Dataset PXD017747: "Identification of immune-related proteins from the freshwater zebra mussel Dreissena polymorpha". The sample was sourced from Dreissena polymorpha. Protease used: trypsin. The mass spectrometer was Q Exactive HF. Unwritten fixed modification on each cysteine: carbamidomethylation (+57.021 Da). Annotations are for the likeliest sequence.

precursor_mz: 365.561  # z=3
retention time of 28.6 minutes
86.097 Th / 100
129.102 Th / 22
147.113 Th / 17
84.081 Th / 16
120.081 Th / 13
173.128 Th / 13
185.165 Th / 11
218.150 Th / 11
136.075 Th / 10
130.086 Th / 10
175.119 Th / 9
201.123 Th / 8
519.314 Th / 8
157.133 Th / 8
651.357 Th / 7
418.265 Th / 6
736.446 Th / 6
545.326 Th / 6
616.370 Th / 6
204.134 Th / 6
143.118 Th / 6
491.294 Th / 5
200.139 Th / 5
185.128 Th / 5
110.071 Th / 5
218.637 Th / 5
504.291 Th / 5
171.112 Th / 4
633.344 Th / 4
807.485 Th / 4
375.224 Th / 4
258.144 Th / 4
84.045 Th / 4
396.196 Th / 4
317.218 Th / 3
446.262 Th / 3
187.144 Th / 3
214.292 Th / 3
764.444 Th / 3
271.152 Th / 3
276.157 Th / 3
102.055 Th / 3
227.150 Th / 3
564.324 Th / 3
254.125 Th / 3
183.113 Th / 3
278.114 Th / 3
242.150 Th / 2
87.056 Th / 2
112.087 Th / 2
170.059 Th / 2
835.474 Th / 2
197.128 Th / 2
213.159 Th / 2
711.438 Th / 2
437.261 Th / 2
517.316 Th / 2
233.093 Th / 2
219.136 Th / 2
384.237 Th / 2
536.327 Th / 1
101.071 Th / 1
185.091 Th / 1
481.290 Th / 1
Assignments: K-NH3 immonium (84.081), L/I immonium (86.097), N immonium (87.056), R-NH3 immonium (112.087), y1-H2O (129.102), y1-NH3 (130.086), y1 (147.113), internal-IA-CO (157.133), internal-IA (185.128), internal-PV (197.128), a2 (200.139), y2-NH3 (201.123), y2 (218.150), internal-NR (271.152), b3 (384.237), y4 (418.265), b4 (481.290), y9++ (491.294), y7 (711.438), a7 (736.446), b7 (764.444)
Assignment: INRPPVSIAK
Probability correct: 0.99
Modified residues: none | Molecular formula: C49H87N15O13 | Theoretical neutral mass: 1093.6608 Da | Matched intensity: 56% | Backbone bonds with an ion: 7 of 9 | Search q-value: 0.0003 | From protein: Large ribosomal subunit protein uL15/eL18 domain-containing protein (DPMN_035853, A0A9D4MBF6) | Location: 56-65 | Species: Dreissena polymorpha